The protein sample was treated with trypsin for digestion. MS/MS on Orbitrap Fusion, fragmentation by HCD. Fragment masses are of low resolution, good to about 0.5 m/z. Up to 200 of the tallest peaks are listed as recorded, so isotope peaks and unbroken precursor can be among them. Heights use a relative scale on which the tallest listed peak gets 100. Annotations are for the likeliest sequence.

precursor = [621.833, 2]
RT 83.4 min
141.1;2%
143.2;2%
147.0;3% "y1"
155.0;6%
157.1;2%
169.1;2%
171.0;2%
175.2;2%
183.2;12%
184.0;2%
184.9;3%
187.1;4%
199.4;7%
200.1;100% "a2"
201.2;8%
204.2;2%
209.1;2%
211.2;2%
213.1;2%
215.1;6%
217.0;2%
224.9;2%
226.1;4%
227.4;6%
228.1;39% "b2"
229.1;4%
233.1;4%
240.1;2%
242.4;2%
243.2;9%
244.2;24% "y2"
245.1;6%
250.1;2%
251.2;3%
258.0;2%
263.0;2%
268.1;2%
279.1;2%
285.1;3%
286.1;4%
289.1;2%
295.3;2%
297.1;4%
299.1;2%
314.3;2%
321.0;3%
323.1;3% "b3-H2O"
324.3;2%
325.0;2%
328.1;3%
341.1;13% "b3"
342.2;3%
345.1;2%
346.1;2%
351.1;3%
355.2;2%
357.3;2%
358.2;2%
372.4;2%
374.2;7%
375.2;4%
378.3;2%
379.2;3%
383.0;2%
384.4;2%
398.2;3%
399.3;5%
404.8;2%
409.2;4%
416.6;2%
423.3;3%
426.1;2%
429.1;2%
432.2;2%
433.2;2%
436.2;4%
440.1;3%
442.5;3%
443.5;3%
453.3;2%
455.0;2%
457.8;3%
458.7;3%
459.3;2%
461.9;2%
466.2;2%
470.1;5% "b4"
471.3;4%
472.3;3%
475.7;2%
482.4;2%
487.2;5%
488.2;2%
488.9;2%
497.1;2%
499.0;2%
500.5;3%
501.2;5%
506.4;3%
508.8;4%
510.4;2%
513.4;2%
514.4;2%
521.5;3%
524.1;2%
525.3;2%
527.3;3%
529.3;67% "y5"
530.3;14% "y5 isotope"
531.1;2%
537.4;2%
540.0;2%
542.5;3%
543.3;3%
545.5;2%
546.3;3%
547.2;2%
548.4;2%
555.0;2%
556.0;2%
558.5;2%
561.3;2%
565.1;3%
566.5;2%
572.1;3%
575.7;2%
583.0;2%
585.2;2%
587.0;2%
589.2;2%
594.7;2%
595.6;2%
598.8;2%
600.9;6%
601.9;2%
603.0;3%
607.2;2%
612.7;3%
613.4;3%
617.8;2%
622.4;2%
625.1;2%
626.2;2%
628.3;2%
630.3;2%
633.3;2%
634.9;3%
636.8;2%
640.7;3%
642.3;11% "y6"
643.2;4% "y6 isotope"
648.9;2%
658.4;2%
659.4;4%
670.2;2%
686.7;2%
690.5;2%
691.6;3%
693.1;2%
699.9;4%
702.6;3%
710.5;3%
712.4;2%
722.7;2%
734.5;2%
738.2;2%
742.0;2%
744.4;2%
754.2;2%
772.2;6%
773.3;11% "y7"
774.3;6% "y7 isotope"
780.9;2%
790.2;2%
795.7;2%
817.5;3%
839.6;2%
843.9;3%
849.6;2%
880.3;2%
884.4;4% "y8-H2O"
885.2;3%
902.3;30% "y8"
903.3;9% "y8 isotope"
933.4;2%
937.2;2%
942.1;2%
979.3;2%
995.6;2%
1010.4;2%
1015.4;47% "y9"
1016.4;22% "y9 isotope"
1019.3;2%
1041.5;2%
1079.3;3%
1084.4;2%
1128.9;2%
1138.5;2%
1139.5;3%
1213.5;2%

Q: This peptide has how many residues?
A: Residue count: 11.

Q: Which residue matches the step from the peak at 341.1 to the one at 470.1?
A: A difference of 129.0 is observed; it matches glutamate (E), residue mass 129.0.

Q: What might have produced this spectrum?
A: NIIEMIPGMPK
Chance of being right: 99%

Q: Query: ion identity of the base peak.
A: m/z 200.1 is identified as a2, representing the first 2 residues (NI), charge 1+, minus CO.